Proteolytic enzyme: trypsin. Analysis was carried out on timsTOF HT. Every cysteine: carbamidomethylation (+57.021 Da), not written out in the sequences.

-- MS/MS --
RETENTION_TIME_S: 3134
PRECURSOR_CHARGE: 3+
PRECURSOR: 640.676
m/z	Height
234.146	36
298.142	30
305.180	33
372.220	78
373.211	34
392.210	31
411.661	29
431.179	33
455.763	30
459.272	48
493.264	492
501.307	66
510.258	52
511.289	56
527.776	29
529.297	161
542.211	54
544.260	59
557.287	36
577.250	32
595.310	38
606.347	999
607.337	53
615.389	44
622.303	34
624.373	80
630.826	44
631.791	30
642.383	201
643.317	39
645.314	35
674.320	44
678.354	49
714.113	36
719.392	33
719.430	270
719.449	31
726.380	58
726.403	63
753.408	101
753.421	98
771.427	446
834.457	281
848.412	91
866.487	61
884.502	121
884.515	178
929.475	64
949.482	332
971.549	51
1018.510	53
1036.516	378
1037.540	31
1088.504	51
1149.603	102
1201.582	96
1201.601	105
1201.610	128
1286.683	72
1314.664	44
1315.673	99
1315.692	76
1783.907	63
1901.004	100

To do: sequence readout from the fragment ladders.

Precursor: m/z 640.676; charge: 3+; neutral mass: 1919.006 Da.

Starting from water plus a proton (19.018), the y series reads from the C-terminus:
y2 234.146: +215.128 = maybe K + S; order not shown
y3 305.180: +71.034 = A
y4 392.210: +87.030 = S
y5 493.264: +101.054 = T
y6 606.347: +113.083 = L/I
y7 719.430: +113.083 = L/I
y8 834.457: +115.027 = D
y9 949.482: +115.025 = D
y10 1036.516: +87.034 = S
y11 1149.603: +113.087 = L/I
Spacing between the final y ion and MH+: 770.41 = an unresolved gap

Beginning at a proton (1.007), read the b ions from the N-terminus:
b(n) 529.297: +528.290 = an unresolved gap
b(n) 642.383: +113.086 = L/I
b(n) 771.427: +129.044 = E
b(n) 884.515: +113.088 = L/I
b(n) 971.549: +87.034 = S
b(n) 1201.601: +230.052 = maybe D + D

Partial sequence: [gap 528.290]LELSDDLLTSA[gap 215.128]. Each L may be isoleucine.

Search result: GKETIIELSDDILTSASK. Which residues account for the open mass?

The gap of 528.290 is GKETI, calculated 528.291.
The gap of 215.128 is SK, calculated 215.127.
Total: 1919.010 Da calculated, 1919.006 Da from the precursor.

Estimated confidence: confident
Peak labels: 234.15 (y2), 305.18 (y3), 392.21 (y4), 493.26 (y5), 606.35 (y6), 719.43 (y7), 834.46 (y8), 949.48 (y9), 1036.52 (y10), 1149.60 (y11), 529.30 (b5), 642.38 (b6), 771.43 (b7), 884.52 (b8), 971.55 (b9), 1201.60 (b11), 1314.66 (b12), 1018.51 (y10-H2O), 510.26 (y10-NH3²⁺), 630.83 (y12-H2O²⁺), 298.14 (b3-NH3), 511.29 (b5-H2O), 624.37 (b6-H2O), 753.42 (b7-H2O), 866.49 (b8-H2O), 501.31 (a5), 1286.68 (a12), 373.21 (LTSA internal), 431.18 (LSDD internal)